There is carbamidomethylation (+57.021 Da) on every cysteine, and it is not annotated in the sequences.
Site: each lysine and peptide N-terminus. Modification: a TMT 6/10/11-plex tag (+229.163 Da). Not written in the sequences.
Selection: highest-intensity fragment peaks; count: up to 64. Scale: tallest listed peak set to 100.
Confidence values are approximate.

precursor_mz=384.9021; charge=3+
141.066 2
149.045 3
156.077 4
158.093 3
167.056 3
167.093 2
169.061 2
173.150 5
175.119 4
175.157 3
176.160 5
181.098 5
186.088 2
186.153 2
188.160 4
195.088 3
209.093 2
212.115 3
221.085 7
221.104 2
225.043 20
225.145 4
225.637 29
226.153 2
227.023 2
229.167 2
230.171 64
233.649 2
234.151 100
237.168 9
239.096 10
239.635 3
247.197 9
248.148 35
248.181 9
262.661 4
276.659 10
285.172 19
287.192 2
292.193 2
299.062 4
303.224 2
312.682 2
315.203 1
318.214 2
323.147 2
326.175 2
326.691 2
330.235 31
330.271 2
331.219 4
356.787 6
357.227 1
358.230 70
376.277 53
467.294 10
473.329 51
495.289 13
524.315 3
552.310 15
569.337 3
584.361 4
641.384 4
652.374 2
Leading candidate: AGHGAGKP 80%
Precursor neutral mass: 1151.684 Da
Peak labels: 186.09 (internal GAG) | 230.17 (intact tag) | 237.17 (y2²⁺) | 248.15 (b3²⁺) | 276.66 (b4²⁺) | 323.15 (internal GHGA) | 330.24 (a2) | 358.23 (b2) | 467.29 (a3) | 473.33 (y2) | 495.29 (b3) | 524.32 (a4) | 552.31 (b4) | 584.36 (y4-NH3) | 641.38 (y5-NH3)

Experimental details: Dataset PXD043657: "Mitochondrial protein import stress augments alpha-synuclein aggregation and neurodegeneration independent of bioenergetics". The sample was sourced from Mus musculus. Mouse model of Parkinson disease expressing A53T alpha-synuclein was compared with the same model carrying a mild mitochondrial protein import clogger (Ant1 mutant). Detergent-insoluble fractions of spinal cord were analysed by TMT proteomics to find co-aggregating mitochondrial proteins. Recorded for this sample: material: spinal cord, Triton X-100 insoluble fraction; extract: 0.5% Triton X-100 insoluble fraction. Enzymatic digestion was performed using trypsin. Analysis was carried out on Orbitrap Fusion Lumos.